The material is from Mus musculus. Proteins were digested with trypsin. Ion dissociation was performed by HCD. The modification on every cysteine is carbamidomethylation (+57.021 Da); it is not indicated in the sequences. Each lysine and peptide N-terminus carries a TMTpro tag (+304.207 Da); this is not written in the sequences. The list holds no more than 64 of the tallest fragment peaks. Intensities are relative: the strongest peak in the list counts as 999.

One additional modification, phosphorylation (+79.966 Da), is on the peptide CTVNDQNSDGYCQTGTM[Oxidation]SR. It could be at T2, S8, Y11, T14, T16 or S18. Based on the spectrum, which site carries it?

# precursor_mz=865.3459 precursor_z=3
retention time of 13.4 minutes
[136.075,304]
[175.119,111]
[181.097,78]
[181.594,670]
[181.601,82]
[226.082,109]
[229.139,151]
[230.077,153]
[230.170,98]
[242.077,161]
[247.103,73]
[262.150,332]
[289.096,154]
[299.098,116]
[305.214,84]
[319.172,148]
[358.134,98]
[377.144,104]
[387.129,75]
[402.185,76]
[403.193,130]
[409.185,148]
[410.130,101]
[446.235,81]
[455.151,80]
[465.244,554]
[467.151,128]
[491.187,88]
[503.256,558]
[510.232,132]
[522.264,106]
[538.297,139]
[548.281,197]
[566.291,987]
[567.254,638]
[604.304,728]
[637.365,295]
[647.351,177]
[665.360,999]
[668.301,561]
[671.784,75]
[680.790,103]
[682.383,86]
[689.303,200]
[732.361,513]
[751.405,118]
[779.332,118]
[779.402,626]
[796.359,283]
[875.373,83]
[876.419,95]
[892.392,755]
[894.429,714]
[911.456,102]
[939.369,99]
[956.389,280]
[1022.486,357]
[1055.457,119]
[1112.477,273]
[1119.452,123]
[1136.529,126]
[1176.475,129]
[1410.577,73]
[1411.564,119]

Modification site S8, peptide CTVNDQNS[Phospho]DGYCQTGTM[Oxidation]SR. With the modification on S8 there is a fit to y9 at 1119.452 and y10 at 1176.475; with it on Y11 there is not. A fit to b2 at 566.291, b3 at 665.360 and b5 at 894.429 is obtained with S8 and not with T2. The fragment evidence, y6 at 668.301, y7 at 796.359 and y8 at 956.389, agrees with S8 but not with T14.

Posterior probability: 99%
Labelled peaks: {"imm(Y)": 136.075, "y1": 175.119, "ND internal": 230.077, "y4-NH3^2+": 247.103, "y2": 262.150, "CQ internal": 289.096, "intact tag": 305.214, "NDQ internal": 358.134, "y3": 409.185, "y4-CH4SO": 446.235, "b1": 465.244, "y5-CH4SO": 503.256, "y4": 510.232, "a2": 538.297, "b2-H2O": 548.281, "b2": 566.291, "y5": 567.254, "y6-CH4SO": 604.304, "a3": 637.365, "b3-H2O": 647.351, "b3": 665.360, "y6": 668.301, "y7-CH4SO": 732.361, "a4": 751.405, "y7-NH3": 779.332, "b4": 779.402, "y7": 796.359, "b5-H2O": 876.419, "y8-CH4SO": 892.392, "b5": 894.429, "y8-NH3": 939.369, "y8": 956.389, "b6": 1022.486, "y9-CH4SO": 1055.457, "y10-CH4SO": 1112.477, "y9": 1119.452, "b7": 1136.529, "y10": 1176.475}